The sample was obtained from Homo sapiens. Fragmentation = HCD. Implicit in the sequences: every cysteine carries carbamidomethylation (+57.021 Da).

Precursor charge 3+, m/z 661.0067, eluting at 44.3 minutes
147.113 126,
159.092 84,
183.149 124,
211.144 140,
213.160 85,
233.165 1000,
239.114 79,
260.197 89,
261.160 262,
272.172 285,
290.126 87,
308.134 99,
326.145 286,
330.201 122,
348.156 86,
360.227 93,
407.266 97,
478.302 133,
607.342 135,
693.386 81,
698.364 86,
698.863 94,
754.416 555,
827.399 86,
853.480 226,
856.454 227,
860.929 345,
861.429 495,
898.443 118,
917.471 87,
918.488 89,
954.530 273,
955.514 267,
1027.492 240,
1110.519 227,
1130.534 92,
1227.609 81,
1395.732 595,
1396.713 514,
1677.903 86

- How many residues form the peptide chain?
  17 residues long.

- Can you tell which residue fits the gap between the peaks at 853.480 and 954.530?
  The distance between the peaks is 101.050, which fits the residue mass of threonine (T), 101.048.

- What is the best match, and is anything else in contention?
  FLSTHPNTETVFEAFLK
Match confidence: 0.99

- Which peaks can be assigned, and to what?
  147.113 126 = y1,
159.092 84 = ?,
183.149 124 = ?,
211.144 140 = ?,
213.160 85 = ?,
233.165 1000 = a2,
239.114 79 = internal TH,
260.197 89 = y2,
261.160 262 = b2,
272.172 285 = ?,
290.126 87 = ?,
308.134 99 = internal STH-H2O,
326.145 286 = internal STH,
330.201 122 = ?,
348.156 86 = internal FEA,
360.227 93 = ?,
407.266 97 = y3,
478.302 133 = y4,
607.342 135 = y5,
693.386 81 = ?,
698.364 86 = y12²⁺,
698.863 94 = y12²⁺ isotope,
754.416 555 = y6,
827.399 86 = ?,
853.480 226 = y7,
856.454 227 = ?,
860.929 345 = y15²⁺,
861.429 495 = y15²⁺ isotope,
898.443 118 = b8,
917.471 87 = y16²⁺,
918.488 89 = ?,
954.530 273 = y8,
955.514 267 = ?,
1027.492 240 = b9,
1110.519 227 = b10-H2O,
1130.534 92 = ?,
1227.609 81 = b11,
1395.732 595 = y12,
1396.713 514 = ?,
1677.903 86 = ?

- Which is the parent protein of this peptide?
  EKC/KEOPS complex subunit TP53RK (TP53RK, Q96S44), residues 207 to 223.

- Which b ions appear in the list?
  b2, b8, b9 and b11.

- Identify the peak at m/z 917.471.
  mz=917.471; ion=y16²⁺; description=the last 16 residues (LSTHPNTETVFEAFLK), charge 2+